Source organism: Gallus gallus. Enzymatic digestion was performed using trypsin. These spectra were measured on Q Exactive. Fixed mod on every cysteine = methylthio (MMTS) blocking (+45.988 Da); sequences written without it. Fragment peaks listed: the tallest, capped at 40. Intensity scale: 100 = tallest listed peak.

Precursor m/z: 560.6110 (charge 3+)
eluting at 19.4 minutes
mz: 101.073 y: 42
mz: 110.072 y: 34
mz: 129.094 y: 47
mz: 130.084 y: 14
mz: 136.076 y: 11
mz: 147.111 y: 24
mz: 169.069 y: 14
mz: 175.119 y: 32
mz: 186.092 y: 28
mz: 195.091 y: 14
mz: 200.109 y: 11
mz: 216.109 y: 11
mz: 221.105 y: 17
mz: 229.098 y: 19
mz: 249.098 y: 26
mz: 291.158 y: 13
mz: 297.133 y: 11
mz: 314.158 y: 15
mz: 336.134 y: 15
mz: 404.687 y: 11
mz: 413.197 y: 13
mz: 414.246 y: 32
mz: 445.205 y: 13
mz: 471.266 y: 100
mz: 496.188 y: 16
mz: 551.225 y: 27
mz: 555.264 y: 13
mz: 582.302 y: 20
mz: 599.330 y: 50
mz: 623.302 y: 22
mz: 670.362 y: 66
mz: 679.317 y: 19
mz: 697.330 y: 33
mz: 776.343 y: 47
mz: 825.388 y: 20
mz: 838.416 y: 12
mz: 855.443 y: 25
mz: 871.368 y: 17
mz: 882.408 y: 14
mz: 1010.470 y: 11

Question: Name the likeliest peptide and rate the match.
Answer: NTSHGTVQGQAQGPAAR
Match probability: 99%

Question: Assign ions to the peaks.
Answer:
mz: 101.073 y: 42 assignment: unknown
mz: 110.072 y: 34 assignment: Imm-H
mz: 129.094 y: 47 assignment: unknown
mz: 130.084 y: 14 assignment: unknown
mz: 136.076 y: 11 assignment: unknown
mz: 147.111 y: 24 assignment: unknown
mz: 169.069 y: 14 assignment: unknown
mz: 175.119 y: 32 assignment: y1
mz: 186.092 y: 28 assignment: unknown
mz: 195.091 y: 14 assignment: unknown
mz: 200.109 y: 11 assignment: unknown
mz: 216.109 y: 11 assignment: unknown
mz: 221.105 y: 17 assignment: unknown
mz: 229.098 y: 19 assignment: unknown
mz: 249.098 y: 26 assignment: unknown
mz: 291.158 y: 13 assignment: unknown
mz: 297.133 y: 11 assignment: unknown
mz: 314.158 y: 15 assignment: unknown
mz: 336.134 y: 15 assignment: unknown
mz: 404.687 y: 11 assignment: b8-NH3++
mz: 413.197 y: 13 assignment: b8++
mz: 414.246 y: 32 assignment: y4
mz: 445.205 y: 13 assignment: unknown
mz: 471.266 y: 100 assignment: y5
mz: 496.188 y: 16 assignment: unknown
mz: 551.225 y: 27 assignment: unknown
mz: 555.264 y: 13 assignment: unknown
mz: 582.302 y: 20 assignment: y6-NH3
mz: 599.330 y: 50 assignment: y6
mz: 623.302 y: 22 assignment: unknown
mz: 670.362 y: 66 assignment: y7
mz: 679.317 y: 19 assignment: b7-H2O
mz: 697.330 y: 33 assignment: b7
mz: 776.343 y: 47 assignment: unknown
mz: 825.388 y: 20 assignment: b8
mz: 838.416 y: 12 assignment: y9-NH3
mz: 855.443 y: 25 assignment: y9
mz: 871.368 y: 17 assignment: unknown
mz: 882.408 y: 14 assignment: b9
mz: 1010.470 y: 11 assignment: b10